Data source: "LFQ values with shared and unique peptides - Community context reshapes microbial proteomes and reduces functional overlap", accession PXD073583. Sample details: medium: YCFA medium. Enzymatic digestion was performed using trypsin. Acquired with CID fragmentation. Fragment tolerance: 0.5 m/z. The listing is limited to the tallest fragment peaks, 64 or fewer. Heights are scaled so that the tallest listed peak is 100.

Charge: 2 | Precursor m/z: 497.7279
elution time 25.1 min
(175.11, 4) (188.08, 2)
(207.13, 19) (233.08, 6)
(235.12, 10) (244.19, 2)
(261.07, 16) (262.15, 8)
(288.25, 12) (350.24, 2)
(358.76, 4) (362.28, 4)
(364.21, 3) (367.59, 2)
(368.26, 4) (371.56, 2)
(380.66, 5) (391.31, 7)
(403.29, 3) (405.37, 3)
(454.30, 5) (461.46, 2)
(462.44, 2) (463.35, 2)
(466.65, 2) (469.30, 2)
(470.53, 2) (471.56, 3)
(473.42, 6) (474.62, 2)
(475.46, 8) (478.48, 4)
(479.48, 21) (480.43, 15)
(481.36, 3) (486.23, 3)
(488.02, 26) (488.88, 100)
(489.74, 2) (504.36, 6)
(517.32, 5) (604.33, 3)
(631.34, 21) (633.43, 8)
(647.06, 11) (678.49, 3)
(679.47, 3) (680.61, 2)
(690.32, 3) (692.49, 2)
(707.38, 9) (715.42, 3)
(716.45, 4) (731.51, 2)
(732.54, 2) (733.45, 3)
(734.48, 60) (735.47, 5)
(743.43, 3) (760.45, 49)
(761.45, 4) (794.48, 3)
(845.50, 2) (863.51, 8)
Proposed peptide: METELESR (confident, 99%)
PTMs: none | Monoisotopic mass: 993.4437 Da | Share of listed intensity explained: 42% | Bond coverage: 7 of 7 | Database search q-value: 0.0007 | Source protein: Histidine kinase-, DNA gyrase B-, and HSP90-like ATPase (SAMN02745229_03691, A0A1M6EA09) | Species: Butyrivibrio fibrisolvens | Neutral mass: 993.441 Da | Order not fixed by the main ion series: none
Annotation: 175.11 -> y1; 261.07 -> b2; 362.28 -> b3; 391.31 -> y3; 488.88 -> prec-H2O^2+; 504.36 -> y4; 604.33 -> b5; 633.43 -> y5; 715.42 -> b6-H2O; 716.45 -> y6-H2O; 733.45 -> b6; 734.48 -> y6; 735.47 -> y6 13C; 845.50 -> y7-H2O; 863.51 -> y7